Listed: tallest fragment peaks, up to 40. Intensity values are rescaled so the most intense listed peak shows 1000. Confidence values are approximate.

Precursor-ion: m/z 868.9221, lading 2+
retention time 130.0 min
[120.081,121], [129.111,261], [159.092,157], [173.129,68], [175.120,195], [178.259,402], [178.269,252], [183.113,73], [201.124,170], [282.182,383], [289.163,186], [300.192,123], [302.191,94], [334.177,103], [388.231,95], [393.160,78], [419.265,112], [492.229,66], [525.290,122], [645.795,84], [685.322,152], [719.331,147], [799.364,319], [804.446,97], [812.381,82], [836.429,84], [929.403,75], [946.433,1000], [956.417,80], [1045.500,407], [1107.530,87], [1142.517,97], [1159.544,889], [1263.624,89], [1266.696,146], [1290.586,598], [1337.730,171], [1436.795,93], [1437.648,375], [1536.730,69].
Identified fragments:
175.120: y1
289.163: y2
388.231: y3
525.290: y4
685.322: y5
799.364: y6
946.433: y7
1045.500: y8
1159.544: y9
1290.586: y10
645.795: y10++
1437.648: y11
719.331: y11++
1536.730: y12
812.381: y13++
201.124: b2
300.192: b3
929.403: y7-NH3
1142.517: y9-NH3
183.113: b2-H2O
282.182: b3-H2O
173.129: a2
334.177: int(SVF)
393.160: int(FMN)
492.229: int(VFMN)
120.081: F immonium
Top candidate: ISVFMNVFNC(cam)HVNR
Conf.: 99%
Mods: carbamidomethylation on C10
Elemental formula: C76H117N23O20S2
Error: +0.6 ppm
Bond coverage: 13 of 13
Protein match: Phosphatidylserine decarboxylase proenzyme (psd, Q2KAC2)
Location: 98-111
Taxon: Rhizobium etli
Stretches of unproven order: none

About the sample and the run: Origin (species): Rhizobium etli CFN 42. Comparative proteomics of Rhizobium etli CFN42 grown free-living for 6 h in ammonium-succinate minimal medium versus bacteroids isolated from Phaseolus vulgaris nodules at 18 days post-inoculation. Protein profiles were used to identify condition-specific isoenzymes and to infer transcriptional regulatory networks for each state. Cells lysed in urea/CHAPS, reduced, alkylated with IAA, ethanol-precipitated, lysines chemically acetylated, trypsin-digested, SDC removed; nano-LC-MS/MS on Orbitrap, MaxQuant label-free identification. The sample: strain: CFN42; material: free-living cells; setting: free-living culture; time: 6 h growth; medium: minimal medium with ammonium chloride and succinate. Proteins were subjected to digestion with trypsin. Spectra were recorded on LTQ using HCD fragmentation.